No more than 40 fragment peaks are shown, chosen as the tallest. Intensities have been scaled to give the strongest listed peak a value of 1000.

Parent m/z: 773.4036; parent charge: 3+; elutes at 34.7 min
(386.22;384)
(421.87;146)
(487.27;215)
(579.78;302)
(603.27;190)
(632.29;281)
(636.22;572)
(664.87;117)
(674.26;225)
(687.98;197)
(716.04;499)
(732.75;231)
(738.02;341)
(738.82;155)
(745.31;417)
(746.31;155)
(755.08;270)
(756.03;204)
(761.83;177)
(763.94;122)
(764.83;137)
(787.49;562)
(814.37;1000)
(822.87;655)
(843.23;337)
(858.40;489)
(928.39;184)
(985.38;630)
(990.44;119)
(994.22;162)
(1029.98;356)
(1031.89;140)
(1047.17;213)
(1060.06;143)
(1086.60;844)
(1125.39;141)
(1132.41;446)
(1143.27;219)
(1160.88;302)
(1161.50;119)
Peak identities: 579.78 is b10^2, 603.27 is y6, 636.22 is b11^2, 664.87 is b12^2, 674.26 is y7, 738.02 is y15^2, 745.31 is y8, 746.31 is y8 iso1, 787.49 is b14^2, 822.87 is b15^2, 843.23 is b7, 858.40 is b16^2, 985.38 is b19-H2O^2, 990.44 is y10, 994.22 is b19^2, 1029.98 is b20^2, 1031.89 is y20^2, 1086.60 is b21^2
Sequences that fit:
- RVPPM(+15.99)FVPM(+15.99)AIGNMAAGNTAIK - 99%
Error: +6.2 ppm
Bonds covered: 11 of 21
Organism: Trichococcus patagoniensis
Measured neutral mass: 2317.189 Da
Residues the ladder does not order: R1-V2, P3-V7, P8-A10, N13-M14, G17-T19

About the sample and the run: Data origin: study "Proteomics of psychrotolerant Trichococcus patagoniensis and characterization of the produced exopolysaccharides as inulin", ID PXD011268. The sample originates from Trichococcus patagoniensis. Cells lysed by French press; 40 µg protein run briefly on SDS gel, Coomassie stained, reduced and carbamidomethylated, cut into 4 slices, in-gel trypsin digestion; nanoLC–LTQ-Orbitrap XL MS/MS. Recorded for this sample: strain: DSM 18806T; material: cells; treatment: growth at 0 °C; extract: French press lysate, in-gel tryptic digest; fraction: gel slice c. Cleaved with trypsin. The spectra were recorded with CID fragmentation. Fragment masses are of low resolution, good to about 0.5 m/z.